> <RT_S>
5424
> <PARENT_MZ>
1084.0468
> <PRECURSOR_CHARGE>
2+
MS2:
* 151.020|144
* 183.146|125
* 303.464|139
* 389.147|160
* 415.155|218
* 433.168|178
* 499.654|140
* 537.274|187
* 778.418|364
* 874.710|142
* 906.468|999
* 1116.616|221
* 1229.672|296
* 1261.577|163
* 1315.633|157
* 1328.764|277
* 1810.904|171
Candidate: ALSHQQLQPILVENYQGND
Confidence: fairly high
Lower-ranked matches: nothing close
PTMs: none
Error: +3.9 ppm
Intensity explained: 60%
Organism: Bacillus atrophaeus
Precursor neutral mass: 2166.079 Da
Order not shown by the fragments: A1-Q5, Q6-L7, P9-I10, L11-V12, E13-Y15, Q16-D19
Fragment ions:
- y4-H2O, 415.155
- y4, 433.168
- b5, 537.274
- b7, 778.418
- b8, 906.468
- b10, 1116.616
- b12, 1328.764

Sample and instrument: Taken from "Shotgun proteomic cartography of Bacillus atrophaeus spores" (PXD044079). The sample was sourced from Bacillus atrophaeus ATCC 9372. Sample details: strain: ATCC 9372; material: spores; extract: SDS-PAGE single band, trypsin digest. Digestion: trypsin. Instrument for these spectra: Q Exactive HF.